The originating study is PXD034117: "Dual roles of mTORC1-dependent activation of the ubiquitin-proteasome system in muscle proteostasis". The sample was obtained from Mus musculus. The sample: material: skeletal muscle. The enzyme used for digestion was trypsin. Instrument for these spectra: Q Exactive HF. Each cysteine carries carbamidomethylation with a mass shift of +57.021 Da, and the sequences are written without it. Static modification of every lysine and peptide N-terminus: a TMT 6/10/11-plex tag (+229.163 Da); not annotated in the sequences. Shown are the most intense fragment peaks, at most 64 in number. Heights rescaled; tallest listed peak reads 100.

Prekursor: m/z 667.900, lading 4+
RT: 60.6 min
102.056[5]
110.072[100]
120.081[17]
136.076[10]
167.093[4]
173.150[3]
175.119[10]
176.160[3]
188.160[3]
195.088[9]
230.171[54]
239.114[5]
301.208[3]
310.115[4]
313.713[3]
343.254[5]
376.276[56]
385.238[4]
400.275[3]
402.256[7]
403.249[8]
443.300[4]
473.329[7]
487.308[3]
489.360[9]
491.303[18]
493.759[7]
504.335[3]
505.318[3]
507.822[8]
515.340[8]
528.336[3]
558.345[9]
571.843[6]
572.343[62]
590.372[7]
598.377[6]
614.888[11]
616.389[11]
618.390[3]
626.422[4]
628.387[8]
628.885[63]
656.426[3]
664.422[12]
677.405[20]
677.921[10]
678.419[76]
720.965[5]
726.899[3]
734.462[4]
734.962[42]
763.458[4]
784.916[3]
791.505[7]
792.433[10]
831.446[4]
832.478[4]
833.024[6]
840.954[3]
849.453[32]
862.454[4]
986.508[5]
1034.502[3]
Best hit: GLQKEEIVLLTHGDSVDK
Posterior probability: 90%
Calculated mass: 2667.5416 Da; Cleavages seen: 16 of 17; Protein: GMP synthase [glutamine-hydrolyzing] (Gmps, Q3THK7); Position in protein: 142-159; Protein's organism: Mus musculus; Precursor neutral mass: 2667.571 Da
Interpreted peaks: 376.276 -> y1, 491.303 -> y2, 590.372 -> y3, 677.405 -> y4, 792.433 -> y5, 849.453 -> y6, 986.508 -> y7, 493.759 -> y7²⁺, 400.275 -> b2, 528.336 -> b3, 443.300 -> b4²⁺, 507.822 -> b5²⁺, 572.343 -> b6²⁺, 628.885 -> b7²⁺, 678.419 -> b8²⁺, 734.962 -> b9²⁺, 791.505 -> b10²⁺, 831.446 -> y6-H2O, 833.024 -> b11-H2O²⁺, 167.093 -> internal-HG-CO, 195.088 -> internal-HG, 239.114 -> internal-TH, 310.115 -> internal-HGD, 487.308 -> internal-KE, 102.056 -> immonium E, 110.072 -> immonium H, 230.171 -> cleaved tag